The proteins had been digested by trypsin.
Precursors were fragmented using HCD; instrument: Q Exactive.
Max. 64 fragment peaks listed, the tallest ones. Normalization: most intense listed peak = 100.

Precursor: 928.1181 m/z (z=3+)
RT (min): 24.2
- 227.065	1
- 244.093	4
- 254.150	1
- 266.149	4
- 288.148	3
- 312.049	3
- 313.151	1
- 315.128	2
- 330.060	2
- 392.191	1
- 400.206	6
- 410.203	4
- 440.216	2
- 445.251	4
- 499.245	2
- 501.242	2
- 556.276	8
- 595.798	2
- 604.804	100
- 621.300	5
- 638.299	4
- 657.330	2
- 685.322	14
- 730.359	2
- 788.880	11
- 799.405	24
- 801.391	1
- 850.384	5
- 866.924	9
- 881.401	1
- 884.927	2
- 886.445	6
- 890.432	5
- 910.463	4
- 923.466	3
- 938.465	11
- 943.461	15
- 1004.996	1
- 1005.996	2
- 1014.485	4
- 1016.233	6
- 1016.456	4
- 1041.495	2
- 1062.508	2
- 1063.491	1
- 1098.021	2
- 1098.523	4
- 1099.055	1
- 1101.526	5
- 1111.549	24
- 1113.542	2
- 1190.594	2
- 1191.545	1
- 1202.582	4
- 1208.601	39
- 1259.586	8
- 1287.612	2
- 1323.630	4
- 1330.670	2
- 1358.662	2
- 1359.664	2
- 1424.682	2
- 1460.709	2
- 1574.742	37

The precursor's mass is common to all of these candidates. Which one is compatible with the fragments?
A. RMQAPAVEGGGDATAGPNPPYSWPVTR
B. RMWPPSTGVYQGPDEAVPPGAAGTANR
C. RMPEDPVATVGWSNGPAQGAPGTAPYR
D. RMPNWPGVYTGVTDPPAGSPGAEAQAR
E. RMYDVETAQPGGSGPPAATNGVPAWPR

D, which is RMPNWPGVYTGVTDPPAGSPGAEAQAR.

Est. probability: 99%
Explained peaks: 604.804 y13++; 1208.601 y13; 1574.742 b14; 799.405 y8; 1111.549 y12; 943.461 y10; 685.322 b5; 938.465 b8; 1259.586 b11; 556.276 y12++; 886.445 y9; 400.206 y8++; 621.300 b11-H2O++; 1101.526 b9; 1323.630 y14; 410.203 internal-PPAGS; 1202.582 b10; 1014.485 y11; 445.251 y4; 266.149 internal-PPA; 288.148 b2; 657.330 a5; 595.798 y13-H2O++; 1190.594 y13-H2O; 1359.664 b12 isotope; 1358.662 b12; 499.245 b4; 884.927 b16++; 1424.682 y15; 730.359 b13++; 1330.670 a12; 313.151 internal-PAGS; 254.150 internal-PGV